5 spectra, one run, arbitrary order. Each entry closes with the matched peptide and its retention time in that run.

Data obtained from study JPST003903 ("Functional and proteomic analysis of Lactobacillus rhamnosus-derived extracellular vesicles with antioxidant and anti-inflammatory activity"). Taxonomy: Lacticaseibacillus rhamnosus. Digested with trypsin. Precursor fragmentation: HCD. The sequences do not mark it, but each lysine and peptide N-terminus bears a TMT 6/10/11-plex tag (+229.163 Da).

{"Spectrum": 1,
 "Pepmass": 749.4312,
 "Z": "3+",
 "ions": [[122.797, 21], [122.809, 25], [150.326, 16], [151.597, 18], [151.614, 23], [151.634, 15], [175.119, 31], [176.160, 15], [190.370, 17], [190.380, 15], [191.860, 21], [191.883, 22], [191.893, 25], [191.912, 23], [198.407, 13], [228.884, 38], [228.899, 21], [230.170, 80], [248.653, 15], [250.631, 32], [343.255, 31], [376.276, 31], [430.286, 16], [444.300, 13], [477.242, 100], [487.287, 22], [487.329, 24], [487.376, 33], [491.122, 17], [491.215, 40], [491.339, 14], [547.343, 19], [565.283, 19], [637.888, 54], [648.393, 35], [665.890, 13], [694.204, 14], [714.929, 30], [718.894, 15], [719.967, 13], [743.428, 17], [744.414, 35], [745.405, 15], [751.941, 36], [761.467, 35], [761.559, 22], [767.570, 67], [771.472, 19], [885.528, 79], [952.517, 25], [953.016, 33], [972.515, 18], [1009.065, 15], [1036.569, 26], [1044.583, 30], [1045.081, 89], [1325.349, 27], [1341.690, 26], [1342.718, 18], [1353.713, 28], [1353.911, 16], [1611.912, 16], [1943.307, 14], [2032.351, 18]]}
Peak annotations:
ion	m/z
y(1) +R	175.12
y(5)	477.24
y(10)²⁺	637.89
y(12)²⁺ +ID	751.94
y(16)²⁺	952.52
b(1) +L	343.26
b(2) +T	444.30
b(5) +NAD	744.41
b(7) +ID	972.52
b(9)²⁺ +KV	714.93
b(10)²⁺ +I	771.47
b(12)²⁺ +LN[+0.9840]	885.53
b(16)²⁺	1036.57
precursor-H2O³⁺	743.43
whole tag	230.17
y(16)²⁺ iso1	953.02
Proposed peptide: LTNADIDKVILN[+0.9840]GGSTR (confidence 0.99)
RT (min): 116.0

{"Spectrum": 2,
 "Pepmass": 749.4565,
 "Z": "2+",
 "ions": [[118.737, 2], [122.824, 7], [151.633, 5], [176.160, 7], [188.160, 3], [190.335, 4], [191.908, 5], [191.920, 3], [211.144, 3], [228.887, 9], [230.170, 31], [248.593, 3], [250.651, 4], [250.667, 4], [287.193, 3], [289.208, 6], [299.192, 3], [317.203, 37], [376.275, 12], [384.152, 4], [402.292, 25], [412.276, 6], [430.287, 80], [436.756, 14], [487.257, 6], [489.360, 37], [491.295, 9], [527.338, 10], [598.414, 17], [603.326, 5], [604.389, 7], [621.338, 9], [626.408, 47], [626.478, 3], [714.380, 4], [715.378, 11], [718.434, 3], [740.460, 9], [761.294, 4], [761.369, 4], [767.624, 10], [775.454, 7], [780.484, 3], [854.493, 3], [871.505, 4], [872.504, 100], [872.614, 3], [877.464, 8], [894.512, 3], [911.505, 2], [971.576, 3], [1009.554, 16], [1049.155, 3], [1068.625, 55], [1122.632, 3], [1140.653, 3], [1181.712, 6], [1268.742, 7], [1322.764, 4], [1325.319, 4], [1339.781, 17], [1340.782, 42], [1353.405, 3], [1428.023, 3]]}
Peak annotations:
ion	m/z
y(1) +K	376.28
y(2) +L	489.36
y(3) +D	604.39
y(4) +N	718.43
y(5) +G	775.45
y(6) +P	872.50
y(6)²⁺	436.76
y(7) +V	971.58
y(8) +P	1068.63
y(9) +L	1181.71
b(1) +S	317.20
b(2) +L	430.29
b(3) +P	527.34
b(4) +V	626.41
b(6) +PG	780.48
b(8) +ND	1009.55
b(9) +L	1122.63
y(6)-H2O	854.49
b(2)-H2O	412.28
a(1)	289.21
a(2)	402.29
a(4)	598.41
int LP	211.14
int PGND	384.15
whole tag	230.17
Proposed peptide: SLPVPGNDLK (confidence 0.99)
RT (min): 99.8

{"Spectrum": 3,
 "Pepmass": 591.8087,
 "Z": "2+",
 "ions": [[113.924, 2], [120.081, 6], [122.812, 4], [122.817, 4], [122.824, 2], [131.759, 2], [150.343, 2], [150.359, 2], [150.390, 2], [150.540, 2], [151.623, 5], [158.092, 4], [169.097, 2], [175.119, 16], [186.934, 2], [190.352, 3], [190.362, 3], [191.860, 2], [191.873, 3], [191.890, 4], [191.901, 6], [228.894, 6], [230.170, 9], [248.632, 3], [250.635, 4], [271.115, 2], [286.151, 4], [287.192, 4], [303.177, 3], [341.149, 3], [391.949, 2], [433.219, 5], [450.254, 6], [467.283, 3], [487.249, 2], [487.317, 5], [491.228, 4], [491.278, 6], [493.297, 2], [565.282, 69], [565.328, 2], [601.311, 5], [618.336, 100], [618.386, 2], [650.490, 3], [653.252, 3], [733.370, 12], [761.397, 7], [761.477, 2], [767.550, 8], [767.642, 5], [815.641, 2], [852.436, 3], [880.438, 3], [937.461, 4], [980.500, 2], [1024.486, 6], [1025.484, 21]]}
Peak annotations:
ion	m/z
y(1) +R	175.12
y(3) +GA	303.18
y(6) +PAF	618.34
b(1) +G	287.19
b(2) +Y	450.25
b(3) +D	565.28
b(5) +PA	733.37
b(6) +F	880.44
b(7) +G	937.46
y(1)-NH3	158.09
y(3)-NH3	286.15
y(4)-NH3	433.22
y(6)-NH3	601.31
int PA	169.10
imm. F	120.08
whole tag	230.17
Proposed peptide: GYDPAFGAR (confidence 0.99)
RT (min): 63.5

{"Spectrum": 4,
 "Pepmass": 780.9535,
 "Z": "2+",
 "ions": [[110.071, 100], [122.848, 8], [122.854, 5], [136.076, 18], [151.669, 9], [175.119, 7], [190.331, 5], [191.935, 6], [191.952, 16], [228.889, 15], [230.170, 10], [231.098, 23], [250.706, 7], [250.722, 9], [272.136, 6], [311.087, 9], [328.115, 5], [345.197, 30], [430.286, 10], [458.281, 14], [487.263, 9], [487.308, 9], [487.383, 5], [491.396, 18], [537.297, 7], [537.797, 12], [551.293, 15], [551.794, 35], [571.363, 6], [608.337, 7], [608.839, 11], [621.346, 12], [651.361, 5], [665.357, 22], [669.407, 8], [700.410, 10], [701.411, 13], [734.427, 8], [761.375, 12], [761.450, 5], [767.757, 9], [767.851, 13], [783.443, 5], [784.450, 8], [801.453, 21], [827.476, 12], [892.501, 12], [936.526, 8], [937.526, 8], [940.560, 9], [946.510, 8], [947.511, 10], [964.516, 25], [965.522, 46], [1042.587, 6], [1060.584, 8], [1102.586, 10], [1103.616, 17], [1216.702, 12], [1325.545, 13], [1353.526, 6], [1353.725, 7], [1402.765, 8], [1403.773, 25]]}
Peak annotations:
ion	m/z
y(1) +R	175.12
y(6)	669.41
y(8) +GT	827.48
y(9) +I	940.56
y(10) +Y	1103.62
y(11) +I	1216.70
b(1) +D	345.20
b(2) +I	458.28
b(3) +Y	621.35
b(4) +I	734.43
b(6) +GT	892.50
b(8) +PA	1060.58
y(2)-NH3	272.14
b(8)-H2O	1042.59
a(2)	430.29
imm. Y	136.08
whole tag	230.17
Proposed peptide: DIYIGTPAVINR (confidence 0.99)
RT (min): 110.2

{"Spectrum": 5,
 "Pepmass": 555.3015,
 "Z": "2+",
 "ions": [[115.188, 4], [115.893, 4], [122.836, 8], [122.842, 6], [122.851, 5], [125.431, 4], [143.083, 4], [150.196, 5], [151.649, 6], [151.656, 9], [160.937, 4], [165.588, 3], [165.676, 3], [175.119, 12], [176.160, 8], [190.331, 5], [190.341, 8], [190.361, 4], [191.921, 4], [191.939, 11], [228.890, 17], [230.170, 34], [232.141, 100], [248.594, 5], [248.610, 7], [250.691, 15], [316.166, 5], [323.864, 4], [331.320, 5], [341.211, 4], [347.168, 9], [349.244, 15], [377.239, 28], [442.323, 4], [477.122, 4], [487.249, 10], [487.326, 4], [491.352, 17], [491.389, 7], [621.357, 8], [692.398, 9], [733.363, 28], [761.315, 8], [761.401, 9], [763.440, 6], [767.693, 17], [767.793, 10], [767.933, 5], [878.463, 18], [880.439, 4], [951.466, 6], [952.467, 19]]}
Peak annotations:
ion	m/z
y(1) +R	175.12
y(2) +G	232.14
y(3) +N[+0.9840]	347.17
y(7)	733.36
b(1) +F	377.24
b(3) +PF	621.36
b(4) +A	692.40
b(5) +A	763.44
b(6) +N[+0.9840]	878.46
a(1)	349.24
int AA	143.08
int PFA	316.17
whole tag	230.17
Proposed peptide: FPFAAN[+0.9840]GR (confidence 0.99)
RT (min): 103.6